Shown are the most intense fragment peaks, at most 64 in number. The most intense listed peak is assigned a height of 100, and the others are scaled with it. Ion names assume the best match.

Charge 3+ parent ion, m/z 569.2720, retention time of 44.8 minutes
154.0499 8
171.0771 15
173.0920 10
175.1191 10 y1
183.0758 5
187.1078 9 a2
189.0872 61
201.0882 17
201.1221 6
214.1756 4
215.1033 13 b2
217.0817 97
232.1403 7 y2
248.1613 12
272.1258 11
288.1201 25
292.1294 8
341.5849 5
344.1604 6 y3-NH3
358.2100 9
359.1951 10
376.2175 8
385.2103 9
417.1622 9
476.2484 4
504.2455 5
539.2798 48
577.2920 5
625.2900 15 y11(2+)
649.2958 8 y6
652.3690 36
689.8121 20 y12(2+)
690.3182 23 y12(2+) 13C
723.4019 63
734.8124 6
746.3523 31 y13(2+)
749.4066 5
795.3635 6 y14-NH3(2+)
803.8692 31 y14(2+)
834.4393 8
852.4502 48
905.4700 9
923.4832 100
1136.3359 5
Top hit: VDLESEREVSSNEGR (confidence 99%)
PTMs: none
Theoretical neutral mass: 1704.7915 Da
Share of listed intensity explained: 21%
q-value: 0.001
From protein: Ras-related protein Rap-2a (Rap2a, Q80ZJ1)
Species: Mus musculus
Residues the ladder does not order: S5-V9, S10-E13

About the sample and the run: The sample under study is from Mus musculus. Protease: trypsin. The fragmentation method was HCD, and the measurements were made on Orbitrap Exploris 480.